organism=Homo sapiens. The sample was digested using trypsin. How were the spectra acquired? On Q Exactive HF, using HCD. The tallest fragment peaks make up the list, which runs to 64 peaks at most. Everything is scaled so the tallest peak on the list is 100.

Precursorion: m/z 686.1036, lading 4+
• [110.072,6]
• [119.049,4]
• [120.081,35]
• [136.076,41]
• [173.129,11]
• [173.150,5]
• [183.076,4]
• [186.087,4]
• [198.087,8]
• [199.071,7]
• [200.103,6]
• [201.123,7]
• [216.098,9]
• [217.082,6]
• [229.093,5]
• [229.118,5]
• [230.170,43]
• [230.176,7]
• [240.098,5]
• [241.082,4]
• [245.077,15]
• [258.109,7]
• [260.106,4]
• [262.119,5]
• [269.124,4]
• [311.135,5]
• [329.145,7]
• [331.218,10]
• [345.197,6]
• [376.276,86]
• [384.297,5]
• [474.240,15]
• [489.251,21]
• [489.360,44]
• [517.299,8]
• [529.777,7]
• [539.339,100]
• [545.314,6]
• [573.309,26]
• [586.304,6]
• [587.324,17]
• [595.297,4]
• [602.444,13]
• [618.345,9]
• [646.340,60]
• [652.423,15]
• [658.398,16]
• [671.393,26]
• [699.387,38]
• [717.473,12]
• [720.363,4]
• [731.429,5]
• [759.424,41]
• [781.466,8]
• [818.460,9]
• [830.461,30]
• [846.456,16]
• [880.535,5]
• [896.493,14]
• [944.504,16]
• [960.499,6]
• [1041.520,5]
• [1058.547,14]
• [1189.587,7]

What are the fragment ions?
[(376.276, "y(1)"), (539.339, "y(2)"), (652.423, "y(3)"), (781.466, "y(4)"), (896.493, "y(5)"), (331.218, "b(1)"), (517.299, "b(2)"), (646.340, "b(3)"), (759.424, "b(4)"), (830.461, "b(5)"), (944.504, "b(6)"), (1058.547, "b(7)"), (1189.587, "b(8)"), (1041.520, "b(7)-NH3"), (618.345, "a(3)"), (731.429, "a(4)"), (173.129, "internal-SI-CO"), (186.087, "internal-AN"), (198.087, "internal-QS-H2O"), (200.103, "internal-AQ"), (201.123, "internal-SI"), (216.098, "internal-QS"), (217.082, "internal-DE-CO"), (229.093, "internal-NN"), (229.118, "internal-ID"), (240.098, "internal-QE-H2O"), (245.077, "internal-DE"), (258.109, "internal-QE"), (260.106, "internal-MQ"), (311.135, "internal-QEA-H2O"), (329.145, "internal-QEA"), (136.076, "Y immonium"), (230.170, "tag ion")]

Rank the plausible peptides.
(+229.16)-TWELANNMQEAQSIDEIYK(+229.16) (prob. 99%)
Likely also present: (+229.16)-DSGPLFNTDYDILK(+229.16) (3+), giving b(3) 489.251, y(2) 489.360, b(4) 586.304, y(3) 602.444, b(5) 699.387, y(4) 717.473, b(6) 846.456, y(5) 880.535, b(7) 960.499